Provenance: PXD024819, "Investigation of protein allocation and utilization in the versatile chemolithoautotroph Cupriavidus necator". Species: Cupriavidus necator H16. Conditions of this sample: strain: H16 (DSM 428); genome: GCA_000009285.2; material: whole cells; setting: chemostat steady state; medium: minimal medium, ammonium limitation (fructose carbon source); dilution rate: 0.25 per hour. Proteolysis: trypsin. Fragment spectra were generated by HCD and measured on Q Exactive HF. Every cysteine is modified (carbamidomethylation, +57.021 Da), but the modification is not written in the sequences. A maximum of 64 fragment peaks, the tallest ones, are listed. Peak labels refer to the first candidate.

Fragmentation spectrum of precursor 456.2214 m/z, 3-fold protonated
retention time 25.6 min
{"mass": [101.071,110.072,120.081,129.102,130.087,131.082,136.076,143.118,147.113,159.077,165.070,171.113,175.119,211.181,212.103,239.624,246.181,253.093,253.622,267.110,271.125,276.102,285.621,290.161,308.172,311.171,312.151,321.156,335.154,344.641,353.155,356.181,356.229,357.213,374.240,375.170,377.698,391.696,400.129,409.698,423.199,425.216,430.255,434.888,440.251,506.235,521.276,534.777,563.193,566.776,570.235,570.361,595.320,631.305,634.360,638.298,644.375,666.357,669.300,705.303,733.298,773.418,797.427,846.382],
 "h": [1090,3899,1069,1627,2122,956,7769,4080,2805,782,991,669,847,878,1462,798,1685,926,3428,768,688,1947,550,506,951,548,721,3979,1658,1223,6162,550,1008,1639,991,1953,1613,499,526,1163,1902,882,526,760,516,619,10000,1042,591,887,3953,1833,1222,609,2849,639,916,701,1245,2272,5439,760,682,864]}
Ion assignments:
y1 +K 147.113
y2 +V 246.181
y3 +Q 374.240
y4 +M(ox) 521.276
y5 +L 634.360
y6 +Y 797.427
b2 +GI 171.113
b3 +H 308.172
b4 +D 423.199
b4++ 212.103
b5 +M(ox) 570.235
b5++ 285.621
b6 +Y 733.298
b7 +L 846.382
y1-H2O 129.102
y1-NH3 130.087
y3-H2O 356.229
y3-NH3 357.213
y5-CH4SO 570.361
b3-H2O 290.161
b5-CH4SO 506.235
b6-CH4SO 669.300
a2 143.118
a6 705.303
precursor-CH4SO+++ 434.888
int. HD 253.093
int. M(ox)Q 276.102
int. M(ox)QV 375.170
int. HDM(ox) 400.129
int. HDM(ox)Y 563.193
imm. Q 101.071
imm. H 110.072
imm. Y 136.076
Match: GIHDM(ox)YLM(ox)QVK
Confidence: 99%
Mods: oxidation on M5 and oxidation on M8; Chemical formula: C59H95N15O18S2; Precursor mass error: +0.2 ppm; Matched intensity: 65%; Bonds covered: 9 of 10; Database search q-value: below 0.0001; Protein match: ABC transporter substrate-binding protein (H16_A3660, Q0K5K4); Location: 355-365; Order taken from the database: G1-I2